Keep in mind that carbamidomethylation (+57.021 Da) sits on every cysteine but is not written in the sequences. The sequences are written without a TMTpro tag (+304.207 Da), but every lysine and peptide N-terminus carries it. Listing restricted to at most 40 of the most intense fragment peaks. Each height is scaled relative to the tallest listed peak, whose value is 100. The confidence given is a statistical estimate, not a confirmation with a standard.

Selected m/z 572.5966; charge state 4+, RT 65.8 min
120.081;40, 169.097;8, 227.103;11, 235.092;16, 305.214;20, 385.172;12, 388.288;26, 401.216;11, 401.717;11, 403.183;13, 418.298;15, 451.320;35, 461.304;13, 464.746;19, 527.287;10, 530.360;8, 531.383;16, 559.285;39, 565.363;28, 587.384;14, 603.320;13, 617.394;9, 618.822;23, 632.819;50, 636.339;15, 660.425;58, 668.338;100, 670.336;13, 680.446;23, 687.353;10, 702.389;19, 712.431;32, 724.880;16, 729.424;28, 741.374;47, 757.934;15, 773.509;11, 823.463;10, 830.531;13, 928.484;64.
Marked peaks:
  603.320 y(5)
  702.389 y(6) +V
  928.484 y(8) +PE
  464.746 y(8)^2
  729.424 y(10)^2 +PK
  757.934 y(11)^2 +G
  418.298 b(1) +L
  531.383 b(2) +L
  660.425 b(3) +E
  773.509 b(4) +L
  830.531 b(5) +G
  680.446 b(7)^2 +PK
  587.384 GPK internal
  305.214 cleaved tag
Candidate peptides:
1. LLELGPKPEVAQQTR, almost certain, 99%
Modified residues: only the fixed ones | Formula: C90[13C]14H177N23[15N]4O29 | Mass error: +0.7 ppm | Explained intensity: 35% | Backbone bonds with an ion: 8 of 14 | Order not fixed by the main ion series: P6-K7, P8-E9, A11-R15

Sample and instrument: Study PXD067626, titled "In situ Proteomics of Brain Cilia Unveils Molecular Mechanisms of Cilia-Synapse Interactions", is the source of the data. The sample was sourced from Mus musculus. Recorded for this sample: extract: streptavidin-enriched biotinylated proteins; fraction: fraction 9. The digestion used trypsin. Dissociation method: HCD.